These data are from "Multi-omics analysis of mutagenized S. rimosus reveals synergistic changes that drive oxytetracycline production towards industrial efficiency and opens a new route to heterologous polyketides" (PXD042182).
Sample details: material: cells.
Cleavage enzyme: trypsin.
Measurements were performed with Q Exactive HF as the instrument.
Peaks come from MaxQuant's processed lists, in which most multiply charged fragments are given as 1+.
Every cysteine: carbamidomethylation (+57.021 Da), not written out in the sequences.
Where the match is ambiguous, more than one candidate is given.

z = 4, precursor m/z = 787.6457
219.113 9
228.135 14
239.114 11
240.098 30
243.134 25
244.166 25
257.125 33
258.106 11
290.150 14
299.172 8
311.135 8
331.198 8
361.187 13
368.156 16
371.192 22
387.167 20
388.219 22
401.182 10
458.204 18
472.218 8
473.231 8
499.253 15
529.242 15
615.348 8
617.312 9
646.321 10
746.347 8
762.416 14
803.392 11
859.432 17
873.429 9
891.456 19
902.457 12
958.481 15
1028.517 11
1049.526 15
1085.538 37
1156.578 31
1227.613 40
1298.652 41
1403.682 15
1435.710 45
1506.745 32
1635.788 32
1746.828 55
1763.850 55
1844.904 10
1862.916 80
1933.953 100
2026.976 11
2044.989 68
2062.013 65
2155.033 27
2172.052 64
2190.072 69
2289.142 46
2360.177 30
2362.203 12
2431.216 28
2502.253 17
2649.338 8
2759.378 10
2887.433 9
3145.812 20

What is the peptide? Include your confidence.
IEQQFAAAVQQAVQEAHAAAGHEFNLGSPK - 99%

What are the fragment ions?
219.113 internal FA | 228.135 internal VQ | 240.098 internal EQ-H2O | 243.134 b2 | 244.166 y2 | 257.125 internal QQ | 258.106 internal EQ | 290.150 internal FAA | 299.172 y6-H2O++ | 331.198 y3 | 361.187 internal FAAA | 371.192 b3 | 388.219 y4 | 499.253 b4 | 615.348 y6 | 646.321 b5 | 762.416 y7 | 859.432 b8 | 891.456 y8 | 1028.517 y9 | 1085.538 y10 | 1156.578 y11 | 1227.613 y12 | 1298.652 y13 | 1435.710 y14 | 1506.745 y15 | 1635.788 y16 | 1746.828 y17-NH3 | 1763.850 y17 | 1844.904 y18-H2O | 1862.916 y18 | 1933.953 y19 | 2062.013 y20 | 2172.052 y21-H2O | 2190.072 y21 | 2289.142 y22 | 2360.177 y23 | 2431.216 y24 | 2502.253 y25 | 2649.338 y26 | 2759.378 y27-H2O

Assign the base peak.
m/z 1933.953 is labelled y19, which refers to the last 19 residues (AVQEAHAAAGHEFNLGSPK), charge 1+.

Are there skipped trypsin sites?
None.

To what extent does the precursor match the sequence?
Calculated m/z: 787.6456; error: +0.1 ppm.